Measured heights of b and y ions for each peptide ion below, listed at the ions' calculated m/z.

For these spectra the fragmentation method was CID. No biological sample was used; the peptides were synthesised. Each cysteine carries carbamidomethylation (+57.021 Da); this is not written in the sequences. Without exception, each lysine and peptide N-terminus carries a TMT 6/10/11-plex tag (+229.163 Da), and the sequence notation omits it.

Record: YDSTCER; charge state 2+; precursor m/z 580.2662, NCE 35
175.119	7	y1
304.162	4	y2
393.234	10	b1
464.192	4	y3
508.260	100	b2
565.240	9	y4
595.292	6	b3
652.272	88	y5
696.340	19	b4
767.299	16	y6
856.371	15	b5
985.413	34	b6

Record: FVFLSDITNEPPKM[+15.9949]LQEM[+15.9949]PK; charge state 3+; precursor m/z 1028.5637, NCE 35
377.239	9	b1
473.328	27	y2
476.307	18	b2
623.375	18	b3
736.460	18	b4
823.492	9	b5
844.978	45	y10^2
877.465	9	y5
938.518	55	b6
974.053	18	b13^2
1051.603	18	b7
1073.586	18	y14^2
1104.113	9	b15^2
1152.650	18	b8
1174.616	9	y16^2
1232.664	18	b17^2
1266.693	9	b9
1304.692	9	y18^2
1354.708	9	b19^2
1395.736	100	b10

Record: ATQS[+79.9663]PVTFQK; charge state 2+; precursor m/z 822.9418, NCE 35
301.207	5	b1
376.276	14	y1
402.255	6	b2
474.789	1	y6^2
504.334	7	y2
530.314	8	b3
651.403	14	y3
672.842	1	y9^2
697.312	6	b4
752.450	22	y4
794.365	2	b5
851.519	2	y5
893.433	4	b6
948.572	100	y6
1115.570	4	y7
1141.549	1	b8
1243.629	1	y8
1269.608	4	b9
1344.676	2	y9

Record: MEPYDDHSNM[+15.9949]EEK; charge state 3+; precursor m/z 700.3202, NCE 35
253.163	11	y2^2
361.211	5	b1
376.276	32	y1
490.253	37	b2
491.739	16	y6^2
505.318	42	y2
559.245	53	b7^2
560.269	37	y7^2
587.306	11	b3
602.761	53	b8^2
617.782	68	y8^2
634.361	37	y3
659.782	21	b9^2
675.296	16	y9^2
733.300	21	b10^2
750.369	5	b4
781.396	21	y4
797.821	21	b11^2
805.354	32	y11^2
862.342	11	b12^2
865.396	100	b5
895.439	26	y5
980.423	63	b6
982.471	37	y6
1117.482	11	b7

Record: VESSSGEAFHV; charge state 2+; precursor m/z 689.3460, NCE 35
255.145	8	y2
301.650	2	y5^2
329.239	1	b1
402.214	3	y3
458.281	2	b2
460.709	1	y9^2
473.251	33	y4
545.313	3	b3
602.293	2	y5
630.807	100	b10^2
632.345	6	b4
659.315	4	y6
719.377	1	b5
776.399	3	b6
833.379	1	y8
905.441	11	b7
920.411	1	y9
976.478	20	b8
1049.453	1	y10
1123.547	48	b9

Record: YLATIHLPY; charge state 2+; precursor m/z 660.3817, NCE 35
279.134	29	y2
392.218	5	y3
393.234	2	b1
464.776	100	b6^2
506.318	1	b2
521.318	96	b7^2
529.277	3	y4
569.845	13	b8^2
577.355	1	b3
642.361	11	y5
678.402	3	b4
791.486	20	b5
927.530	1	y8
928.545	14	b6
1041.629	50	b7